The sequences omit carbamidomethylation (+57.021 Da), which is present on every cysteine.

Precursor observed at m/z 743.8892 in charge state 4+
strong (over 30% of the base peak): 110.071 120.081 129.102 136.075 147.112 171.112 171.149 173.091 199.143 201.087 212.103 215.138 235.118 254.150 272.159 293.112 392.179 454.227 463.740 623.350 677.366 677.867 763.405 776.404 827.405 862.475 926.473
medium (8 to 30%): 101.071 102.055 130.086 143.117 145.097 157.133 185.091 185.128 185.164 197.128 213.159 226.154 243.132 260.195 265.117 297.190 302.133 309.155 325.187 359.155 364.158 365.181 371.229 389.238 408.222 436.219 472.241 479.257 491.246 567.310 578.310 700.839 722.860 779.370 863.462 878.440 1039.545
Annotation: 102.055 immonium E, 110.071 immonium H, 129.102 y1-H2O, 130.086 y1-NH3, 143.117 a2, 147.112 y1, 171.112 b2, 254.150 b3-H2O, 260.195 y2, 272.159 b3, 302.133 TAE internal, 325.187 b4-H2O, 359.155 GTAE internal, 364.158 PHE internal, 371.229 y3-H2O, 389.238 y3, 454.227 b5-H2O, 463.740 y8^2+, 472.241 b5, 567.310 b6-H2O, 623.350 y5, 763.405 y7-CH4SO, 827.405 y7, 862.475 y8-CH4SO, 926.473 y8
Candidate peptides:
  LGTAEIESALVSHPSVAEAAIVGM(ox)PHELK (0.90)
PTMs: oxidation on M24
Calculated monoisotopic mass: 2971.5325 Da
Matched intensity: 44%
Cleavages seen: 9 of 28
Precursor neutral mass: 2971.528 Da

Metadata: Proteolytic enzyme: trypsin. Fragmentation by HCD; spectra measured on Q Exactive.